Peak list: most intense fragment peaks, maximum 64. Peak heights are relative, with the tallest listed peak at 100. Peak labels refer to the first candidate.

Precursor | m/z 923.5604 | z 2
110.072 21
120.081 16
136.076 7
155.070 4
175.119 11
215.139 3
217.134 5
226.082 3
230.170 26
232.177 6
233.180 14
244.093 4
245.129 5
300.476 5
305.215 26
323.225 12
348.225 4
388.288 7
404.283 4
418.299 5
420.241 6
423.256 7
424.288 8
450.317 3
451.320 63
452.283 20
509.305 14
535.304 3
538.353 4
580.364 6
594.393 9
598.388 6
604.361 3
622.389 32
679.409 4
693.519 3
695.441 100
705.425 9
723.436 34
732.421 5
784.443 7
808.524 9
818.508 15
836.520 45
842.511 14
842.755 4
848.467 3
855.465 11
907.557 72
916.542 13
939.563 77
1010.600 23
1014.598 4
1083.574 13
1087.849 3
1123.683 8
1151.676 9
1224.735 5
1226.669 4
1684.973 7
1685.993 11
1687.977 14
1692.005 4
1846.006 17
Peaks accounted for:
451.320 → y1
598.388 → y2
695.441 → y3
842.511 → y4
939.563 → y5
1010.600 → y6
1123.683 → y7
1224.735 → y8
452.283 → b1
509.305 → b2
622.389 → b3
723.436 → b4
836.520 → b5
907.557 → b6
1151.676 → b8
604.361 → y8-NH3^2+
705.425 → b4-H2O
818.508 → b5-H2O
424.288 → a1
594.393 → a3
808.524 → a5
215.139 → internal LT
217.134 → internal PF-CO
245.129 → internal PF
120.081 → immonium F
305.215 → whole tag
Peptide: (+304.21)-FGLTLAPFPFK(+304.21) - 99%
Elemental formula: C80[13C]14H142N14[15N]4O19; Precursor mass error: +0.7 ppm; Share of listed intensity explained: 68%; Source protein: Cytochrome P450 2U1 (LOC103065133, A0A9F2QA91); Position in protein: 522-532; Neutral mass: 1845.106 Da; Residues whose order the peaks leave open: none

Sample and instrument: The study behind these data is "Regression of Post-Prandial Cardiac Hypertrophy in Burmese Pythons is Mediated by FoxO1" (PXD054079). Derived from Python bivittatus. Ventricle lysed in SDS buffer, reduced/alkylated, SP3 digestion with Lys-C/trypsin, TMTpro 16-plex labelling, high-pH reversed-phase fractionation into 12 fractions, nano C18 LC on Q Exactive HF-X, HCD MS2 data-dependent top-15. Sample details: material: heart ventricle tissue; mixed: pooled feeding timepoints (TMT multiplex). Protein digestion was performed with trypsin. Note that the instrument was Q Exactive HF-X. Fragment m/z values are singly charged equivalents where a charge could be assigned, and as recorded otherwise.